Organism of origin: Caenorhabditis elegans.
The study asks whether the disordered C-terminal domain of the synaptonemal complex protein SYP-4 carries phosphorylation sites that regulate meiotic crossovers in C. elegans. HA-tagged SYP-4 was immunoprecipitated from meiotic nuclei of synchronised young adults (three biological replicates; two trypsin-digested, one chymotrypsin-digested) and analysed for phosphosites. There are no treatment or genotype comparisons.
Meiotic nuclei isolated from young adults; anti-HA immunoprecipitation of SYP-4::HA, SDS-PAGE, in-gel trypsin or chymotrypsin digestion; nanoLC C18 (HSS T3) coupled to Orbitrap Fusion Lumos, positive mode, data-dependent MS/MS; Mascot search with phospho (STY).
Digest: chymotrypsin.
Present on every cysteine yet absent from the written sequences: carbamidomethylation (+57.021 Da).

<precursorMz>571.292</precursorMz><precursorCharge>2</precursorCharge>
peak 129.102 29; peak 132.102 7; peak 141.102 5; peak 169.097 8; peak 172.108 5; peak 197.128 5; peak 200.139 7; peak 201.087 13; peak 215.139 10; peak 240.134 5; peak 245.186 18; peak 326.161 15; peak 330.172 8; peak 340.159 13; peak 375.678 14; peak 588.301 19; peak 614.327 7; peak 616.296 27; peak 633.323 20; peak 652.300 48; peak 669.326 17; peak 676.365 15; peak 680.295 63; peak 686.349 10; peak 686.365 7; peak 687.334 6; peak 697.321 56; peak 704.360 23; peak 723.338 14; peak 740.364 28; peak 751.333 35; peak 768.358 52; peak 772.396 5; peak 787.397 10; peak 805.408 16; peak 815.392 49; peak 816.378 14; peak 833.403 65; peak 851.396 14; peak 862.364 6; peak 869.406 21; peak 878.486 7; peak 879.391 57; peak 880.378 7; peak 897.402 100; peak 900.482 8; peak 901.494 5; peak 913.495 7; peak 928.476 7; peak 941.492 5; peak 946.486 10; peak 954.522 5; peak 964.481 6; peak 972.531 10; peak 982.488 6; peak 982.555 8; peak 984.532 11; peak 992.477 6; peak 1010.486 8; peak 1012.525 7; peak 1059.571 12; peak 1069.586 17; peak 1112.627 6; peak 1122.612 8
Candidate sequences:
1) QAM[Oxidation]RGHAEIL, 90%
PTMs: oxidation on M3
Calculated monoisotopic mass: 1140.5710 Da
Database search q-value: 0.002
Specificity: one end was not made by the enzyme
Order not shown by the fragments: Q1-H6
Ion assignments:
ion	m/z
y1	132.102
y2	245.186
b6	697.321
b7	768.358
b8	897.402
b9	1010.486
y8-CH4SO	878.486
b6-CH4SO	633.323
b6-NH3	680.295
b6-H2O²⁺	340.159
b7-CH4SO	704.360
b7-NH3	751.333
b7-H2O²⁺	375.678
b8-CH4SO	833.403
b8-H2O	879.391
b8-NH3	880.378
b9-CH4SO	946.486
b9-H2O	992.477
a2	172.108
a6	669.326
a7	740.364
a8	869.406
a9	982.488